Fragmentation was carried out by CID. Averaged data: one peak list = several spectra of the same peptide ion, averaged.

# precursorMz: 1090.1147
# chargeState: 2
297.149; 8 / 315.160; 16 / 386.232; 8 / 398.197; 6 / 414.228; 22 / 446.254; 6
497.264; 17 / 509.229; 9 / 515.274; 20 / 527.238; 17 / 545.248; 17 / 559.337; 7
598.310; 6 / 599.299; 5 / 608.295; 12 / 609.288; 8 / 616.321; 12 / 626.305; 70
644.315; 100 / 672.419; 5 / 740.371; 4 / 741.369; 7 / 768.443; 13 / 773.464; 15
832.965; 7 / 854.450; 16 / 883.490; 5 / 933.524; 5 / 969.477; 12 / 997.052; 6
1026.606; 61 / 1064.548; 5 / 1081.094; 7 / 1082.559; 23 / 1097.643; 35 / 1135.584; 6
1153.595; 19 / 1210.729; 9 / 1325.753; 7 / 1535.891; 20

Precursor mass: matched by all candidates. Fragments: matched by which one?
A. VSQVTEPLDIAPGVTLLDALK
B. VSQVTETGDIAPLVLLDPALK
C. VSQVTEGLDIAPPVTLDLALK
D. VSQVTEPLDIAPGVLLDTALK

A

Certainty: confident, 99%
Matched peaks: y4 (446.254), y5 (559.337), y6 (672.419), y7 (773.464), y10 (1026.606), y11 (1097.643), y12 (1210.729), y13 (1325.753), y15 (1535.891), y15^2 (768.443), y16^2 (832.965), y17^2 (883.490), y19^2 (997.052), b3 (315.160), b4 (414.228), b5 (515.274), b6 (644.315), b7 (741.369), b8 (854.450), b9 (969.477), b10 (1082.559), b11 (1153.595), b3-18 (297.149), b5-18 (497.264), b6-18 (626.305), b10-18 (1064.548), b11-18 (1135.584), a4 (386.232), a6 (616.321), precursor-18^2 (1081.094)